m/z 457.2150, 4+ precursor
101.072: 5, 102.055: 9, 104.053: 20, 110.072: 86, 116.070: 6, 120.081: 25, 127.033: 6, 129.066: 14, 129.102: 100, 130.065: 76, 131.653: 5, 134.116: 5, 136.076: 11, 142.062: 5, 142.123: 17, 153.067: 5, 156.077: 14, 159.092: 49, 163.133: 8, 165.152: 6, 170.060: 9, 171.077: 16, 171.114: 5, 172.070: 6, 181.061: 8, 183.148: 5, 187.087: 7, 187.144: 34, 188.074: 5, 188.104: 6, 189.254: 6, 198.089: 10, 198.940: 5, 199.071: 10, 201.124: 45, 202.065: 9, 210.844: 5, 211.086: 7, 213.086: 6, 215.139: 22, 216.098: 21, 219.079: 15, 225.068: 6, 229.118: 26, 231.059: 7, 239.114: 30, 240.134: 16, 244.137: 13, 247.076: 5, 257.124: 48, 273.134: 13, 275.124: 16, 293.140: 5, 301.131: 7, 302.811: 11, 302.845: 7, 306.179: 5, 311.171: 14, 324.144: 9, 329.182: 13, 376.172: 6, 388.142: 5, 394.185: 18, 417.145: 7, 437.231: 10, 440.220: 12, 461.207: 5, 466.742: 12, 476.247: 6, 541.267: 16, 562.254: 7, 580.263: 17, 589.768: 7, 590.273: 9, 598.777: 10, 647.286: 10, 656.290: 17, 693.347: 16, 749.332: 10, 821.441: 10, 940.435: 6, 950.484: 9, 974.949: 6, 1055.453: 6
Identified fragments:
- 110.072: immonium H
- 159.092: immonium W
- 257.124: y2
- 187.144: a2
- 239.114: y2-H2O
- 215.139: b2
- 216.098: internal-TN
- 104.053: immonium M
- 394.185: y3
- 580.263: y4
- 656.290: y10(2+)
- 693.347: y5
- 541.267: y8(2+)
- 275.124: internal-HH
- 219.079: internal-DM-CO
- 311.171: b3-H2O
- 129.066: y2(2+)
- 273.134: internal-NW-CO
- 329.182: b3
- 466.742: y7-H2O(2+)
- 598.777: y9(2+)
- 647.286: y10-H2O(2+)
- 749.332: y11(2+)
- 821.441: y6
- 437.231: internal-IWH
- 198.089: internal-TN-H2O
- 950.484: y7
- 590.273: y9-H2O(2+) M+1
- 102.055: y1-H2O
- 324.144: internal-WH
- 301.131: internal-NW
- 562.254: y4-H2O
- 589.768: y9-H2O(2+)
- 231.059: internal-DD
- 376.172: y3-H2O
- 188.104: internal-TN-CO
- 247.076: internal-DM
- 461.207: internal-WHH
Assignment: ITNWDDMEKIWHHT
Conf.: 0.99
Mods: none | Molecular formula: C82H116N22O24S | Precursor mass error: +3.0 ppm | Intensity explained: 52% | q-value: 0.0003 | Observed mass: 1824.831 Da | Residues the ladder does not order: I1-T2, H13-T14

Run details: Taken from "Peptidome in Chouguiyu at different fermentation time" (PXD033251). Species: Siniperca chuatsi. Sample details: material: fermented fish (Chouguiyu); treatment: spontaneous fermentation; time: 8 days fermentation; extract: peptide extract (0.01 M HCl, ethanol deproteinised). The peptides went into the measurement without being digested by a protease. For these measurements the instrument was Q Exactive HF and fragmentation was done by HCD.